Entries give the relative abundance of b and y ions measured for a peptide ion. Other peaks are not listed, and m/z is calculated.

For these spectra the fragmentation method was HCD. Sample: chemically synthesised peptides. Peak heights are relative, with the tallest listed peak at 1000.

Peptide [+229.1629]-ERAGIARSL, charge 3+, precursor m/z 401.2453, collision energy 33
* 132.102[160] <y1>
* 219.134[150] <y2>
* 223.640[10] <y4++>
* 258.161[410] <b2++>
* 280.182[60] <y5++>
* 293.679[40] <b3++>
* 322.190[60] <b4++>
* 359.213[240] <b1>
* 375.235[90] <y3>
* 378.732[180] <b5++>
* 414.250[280] <b6++>
* 422.262[160] <y8++>
* 446.272[1000] <y4>
* 559.356[200] <y5>
* 616.378[380] <y6>
* 687.415[220] <y7>
* 827.494[20] <b6>

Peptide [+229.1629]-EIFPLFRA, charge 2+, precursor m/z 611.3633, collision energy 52
* 246.156[60] <y2>
* 359.213[1000] <b1>
* 393.224[40] <y3>
* 472.297[830] <b2>
* 603.361[60] <y5>
* 619.365[600] <b3>
* 716.418[30] <b4>
* 750.430[20] <y6>
* 829.502[10] <b5>
* 863.514[20] <y7>

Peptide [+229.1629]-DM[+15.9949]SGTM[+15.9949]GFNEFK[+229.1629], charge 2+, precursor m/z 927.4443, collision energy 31
* 345.197[990] <b1>
* 376.276[1000] <y1>
* 492.233[270] <b2>
* 523.344[990] <y2>
* 579.265[150] <b3>
* 636.286[60] <b4>
* 652.387[320] <y3>
* 737.334[190] <b5>
* 766.430[420] <y4>
* 884.369[180] <b6>
* 913.498[180] <y5>
* 970.520[710] <y6>
* 1088.459[100] <b8>
* 1117.555[160] <y7>
* 1218.603[50] <y8>
* 1275.624[270] <y9>
* 1331.545[160] <b10>
* 1362.656[130] <y10>
* 1478.613[140] <b11>
* 1509.692[110] <y11>

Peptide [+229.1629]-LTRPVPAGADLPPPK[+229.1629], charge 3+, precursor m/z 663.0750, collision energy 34
* 237.168[40] <y2++>
* 285.694[200] <y3++>
* 334.221[400] <y4++>
* 343.254[10] <b1>
* 376.276[130] <y1>
* 398.766[10] <b5++>
* 473.328[230] <y2>
* 482.811[10] <b7++>
* 511.321[20] <b8++>
* 546.840[30] <b9++>
* 570.381[340] <y3>
* 600.403[10] <b3>
* 604.353[1000] <b10++>
* 660.896[410] <b11++>
* 667.434[380] <y4>
* 709.422[140] <b12++>
* 780.518[70] <y5>
* 796.524[10] <b5>
* 1191.693[10] <y10>
* 1207.700[190] <b10>
* 1320.784[100] <b11>

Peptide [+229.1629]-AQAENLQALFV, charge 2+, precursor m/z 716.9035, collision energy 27
* 265.155[1000] <y2>
* 378.239[154] <y3>
* 500.303[154] <b3>
* 629.346[308] <b4>
* 743.389[846] <b5>
* 856.473[692] <b6>
* 984.531[462] <b7>
* 1055.568[1000] <b8>
* 1168.652[692] <b9>

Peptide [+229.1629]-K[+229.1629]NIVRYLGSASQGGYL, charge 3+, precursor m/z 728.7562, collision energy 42
* 132.102[733] <y1>
* 294.218[187] <b1++>
* 295.165[907] <y2>
* 351.239[333] <b2++>
* 407.781[453] <b3++>
* 457.315[493] <b4++>
* 535.366[640] <b5++>
* 616.898[160] <b6++>
* 673.440[213] <b7++>
* 701.471[280] <b2>
* 701.950[293] <b8++>
* 745.466[1000] <b9++>
* 780.985[760] <b10++>
* 814.555[200] <b3>
* 824.501[747] <b11++>
* 888.530[333] <b12++>
* 913.624[160] <b4>
* 917.041[400] <b13++>
* 945.552[307] <b14++>

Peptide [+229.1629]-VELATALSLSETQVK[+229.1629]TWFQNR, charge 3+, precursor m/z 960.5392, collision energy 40
* 175.119[410] <y1>
* 329.239[600] <b1>
* 417.220[100] <y3>
* 458.281[1000] <b2>
* 564.289[180] <y4>
* 571.365[760] <b3>
* 642.402[780] <b4>
* 718.404[80] <y9++>
* 743.450[630] <b5>
* 750.368[280] <y5>
* 768.928[120] <y10++>
* 814.487[830] <b6>
* 851.416[380] <y6>
* 927.571[360] <b7>
* 933.507[90] <y13++>
* 1014.603[280] <b8>
* 1208.674[310] <y7>
* 1307.742[140] <y8>
* 1536.848[110] <y10>
* 1752.923[100] <y12>

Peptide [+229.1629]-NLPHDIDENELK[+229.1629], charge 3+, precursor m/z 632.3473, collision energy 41
* 344.213[300] <b1>
* 346.208[300] <b4++>
* 376.276[550] <y1>
* 403.722[790] <b5++>
* 457.297[1000] <b2>
* 460.264[20] <b6++>
* 489.360[250] <y2>
* 517.777[200] <b7++>
* 554.350[110] <b3>
* 582.298[40] <b8++>
* 618.402[100] <y3>
* 691.409[60] <b4>
* 732.445[80] <y4>
* 806.436[50] <b5>
* 861.488[70] <y5>
* 976.515[70] <y6>
* 1089.599[30] <y7>

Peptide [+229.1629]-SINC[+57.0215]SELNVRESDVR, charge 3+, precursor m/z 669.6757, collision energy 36
* 175.119[140] <y1>
* 274.187[990] <y2>
* 317.202[50] <b1>
* 430.286[40] <b2>
* 476.246[10] <y4>
* 544.329[50] <b3>
* 605.289[20] <y5>
* 701.869[20] <b10++>
* 704.360[30] <b4>
* 766.390[10] <b11++>
* 789.370[10] <y13++>
* 791.392[30] <b5>
* 809.906[20] <b12++>
* 845.912[20] <y14++>
* 867.420[1000] <b13++>
* 916.954[30] <b14++>
* 920.435[100] <b6>
* 1033.519[30] <b7>
* 1147.562[30] <b8>
* 1577.734[40] <y13>

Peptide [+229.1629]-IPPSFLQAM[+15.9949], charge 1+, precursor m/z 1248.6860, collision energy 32
* 343.254[533] <b1>
* 440.307[111] <b2>
* 624.392[89] <b4>
* 771.460[156] <b5>
* 809.386[44] <y7>
* 884.544[178] <b6>
* 906.439[1000] <y8>
* 1012.603[222] <b7>
* 1083.640[178] <b8>

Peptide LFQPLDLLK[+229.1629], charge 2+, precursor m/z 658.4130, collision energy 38
* 261.160[270] <b2>
* 376.276[970] <y1>
* 389.218[110] <b3>
* 464.307[100] <y6++>
* 489.360[740] <y2>
* 602.444[550] <y3>
* 717.471[530] <y4>
* 830.555[220] <y5>
* 927.608[1000] <y6>

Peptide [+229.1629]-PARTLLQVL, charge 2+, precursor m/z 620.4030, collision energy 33
* 132.102[50] <y1>
* 231.170[140] <y2>
* 328.208[30] <b4++>
* 359.229[20] <y3>
* 384.750[50] <b5++>
* 398.260[10] <b2>
* 441.292[90] <b6++>
* 505.321[1000] <b7++>
* 554.361[30] <b3>
* 554.856[720] <b8++>
* 655.409[10] <b4>
* 768.493[30] <b5>
* 881.577[70] <b6>
* 913.583[20] <y8>
* 1009.636[120] <b7>
* 1108.704[20] <b8>